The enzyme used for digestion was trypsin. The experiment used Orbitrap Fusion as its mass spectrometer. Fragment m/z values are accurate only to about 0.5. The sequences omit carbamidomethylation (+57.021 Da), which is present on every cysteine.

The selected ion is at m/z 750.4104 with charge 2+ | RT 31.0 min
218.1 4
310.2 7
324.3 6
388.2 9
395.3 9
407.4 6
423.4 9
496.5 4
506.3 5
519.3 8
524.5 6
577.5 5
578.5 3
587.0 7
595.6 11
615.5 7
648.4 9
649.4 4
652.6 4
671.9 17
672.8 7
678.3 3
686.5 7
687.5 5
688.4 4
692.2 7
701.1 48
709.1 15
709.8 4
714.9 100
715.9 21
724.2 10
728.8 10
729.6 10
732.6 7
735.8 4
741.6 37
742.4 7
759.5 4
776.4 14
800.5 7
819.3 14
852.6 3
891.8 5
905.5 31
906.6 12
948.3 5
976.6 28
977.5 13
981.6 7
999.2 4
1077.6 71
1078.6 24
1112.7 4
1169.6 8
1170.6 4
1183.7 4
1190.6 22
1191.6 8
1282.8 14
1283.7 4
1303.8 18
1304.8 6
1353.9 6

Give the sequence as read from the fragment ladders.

The neutral mass calculated from the precursor m/z 750.4104 and charge 2+ is 1498.806 Da.

y series, C-terminal residue first, counted from water plus a proton (19.018):
y2 218.1: +199.1 = a mass that would fit A + K/Q
y4 388.2: +170.1 = a mass that would fit A + V, or G + L/I
y5 519.3: +131.1 = M
y6 648.4: +129.1 = E
y7 776.4: +128.0 = K/Q
y8 905.5: +129.1 = E
y9 976.6: +71.1 = A
y10 1077.6: +101.0 = T
y11 1190.6: +113.0 = L/I
y12 1303.8: +113.2 = L/I
How far from the last y ion to MH+? 196.0 = a mass that would fit P + V

The b-ion series, read from the N-terminus, with a start of 1.007 (one proton):
b? 310.2: +309.2 = unidentified residues
b? 423.4: +113.2 = L/I
b? 524.5: +101.1 = T
b? 595.6: +71.1 = A
b? 852.6: +257.0 = a mass that would fit A + W, or C(+57.02) + P, or E + K/Q, or R + T
b? 981.6: +129.0 = E
b? 1112.7: +131.1 = M
b? 1169.6: +56.9 = G
b? 1282.8: +113.2 = L/I
b? 1353.9: +71.1 = A
MH+ less water exceeds the last b ion by 127.9, corresponding to K/Q

Putting the steps together: [196.0]LLTAE(K/Q)EMGLA(K/Q). This is not a full sequence. L stands for leucine or isoleucine, which have the same mass.

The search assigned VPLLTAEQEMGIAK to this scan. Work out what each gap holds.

196.0: VP, 196.121 by calculation
The peptide's calculated mass is 1498.807 Da.

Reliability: 0.99
Fragment annotation:
y2 218.1
b3 310.2
y4 388.2
a4 395.3
b4 423.4
a5 496.5
b5-H2O 506.3
y5 519.3
b5 524.5
b6-H2O 577.5
b6 595.6
y6 648.4
y6 isotope 649.4
y12²⁺ 652.6
y13²⁺ 701.1
prec-H2O²⁺ 741.6
y7-NH3 759.5
y7 776.4
b8 852.6
y8 905.5
y8 isotope 906.6
y9 976.6
y9 isotope 977.5
b9 981.6
y10 1077.6
y10 isotope 1078.6
b10 1112.7
b11 1169.6
b11 isotope 1170.6
y11 1190.6
y11 isotope 1191.6
b12 1282.8
b12 isotope 1283.7
y12 1303.8
y12 isotope 1304.8
b13 1353.9